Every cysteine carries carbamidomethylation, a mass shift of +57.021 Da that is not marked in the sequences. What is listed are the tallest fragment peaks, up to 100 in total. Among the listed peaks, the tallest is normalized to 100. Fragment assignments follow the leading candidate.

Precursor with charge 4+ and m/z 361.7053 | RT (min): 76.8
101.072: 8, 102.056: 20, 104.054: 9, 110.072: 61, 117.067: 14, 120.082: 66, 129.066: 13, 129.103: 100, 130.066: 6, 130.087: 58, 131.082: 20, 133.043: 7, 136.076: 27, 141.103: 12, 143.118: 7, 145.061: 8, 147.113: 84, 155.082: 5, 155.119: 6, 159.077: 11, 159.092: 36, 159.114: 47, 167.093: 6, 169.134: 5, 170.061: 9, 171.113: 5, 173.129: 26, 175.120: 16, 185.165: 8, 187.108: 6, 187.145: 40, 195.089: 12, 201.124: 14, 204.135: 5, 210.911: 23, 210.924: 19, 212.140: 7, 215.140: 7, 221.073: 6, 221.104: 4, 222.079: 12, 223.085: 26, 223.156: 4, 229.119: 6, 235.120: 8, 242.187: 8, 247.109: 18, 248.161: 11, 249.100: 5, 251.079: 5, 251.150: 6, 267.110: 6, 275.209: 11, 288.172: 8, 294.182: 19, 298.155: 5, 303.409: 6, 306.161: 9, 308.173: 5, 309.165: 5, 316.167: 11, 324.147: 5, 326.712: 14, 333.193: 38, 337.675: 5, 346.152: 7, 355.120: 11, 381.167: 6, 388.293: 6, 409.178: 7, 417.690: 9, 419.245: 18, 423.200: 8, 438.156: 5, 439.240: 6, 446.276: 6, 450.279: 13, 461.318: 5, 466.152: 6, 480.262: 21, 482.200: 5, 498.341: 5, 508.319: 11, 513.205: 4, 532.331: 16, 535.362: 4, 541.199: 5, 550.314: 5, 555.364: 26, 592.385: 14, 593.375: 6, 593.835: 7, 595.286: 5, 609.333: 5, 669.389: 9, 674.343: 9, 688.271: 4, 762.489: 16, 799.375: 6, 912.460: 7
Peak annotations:
102.056 imm. E
110.072 imm. H
117.067 a2
120.082 imm. F
129.103 y1-18
130.087 y1-17
145.061 b2
147.113 y1
275.209 y2
308.173 internal HGI
388.293 y3
446.276 internal GFLK
450.279 y8^2
535.362 y4
550.314 y10^2
592.385 y5
593.835 y11^2
762.489 y7
Likeliest peptide: GSISAEHGIGFLKK
ID confidence: confident
Modifications: none; Formula: C65H106N18O19; Backbone bonds with an ion: 10 of 13; Observed mass: 1442.792 Da; Residues the ladder does not order: G1-S2, A5-E6, G8-I9

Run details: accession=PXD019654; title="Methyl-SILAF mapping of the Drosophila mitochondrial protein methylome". The sample derives from Drosophila melanogaster. Proteolytic enzyme: trypsin. How were the ions fragmented? By HCD.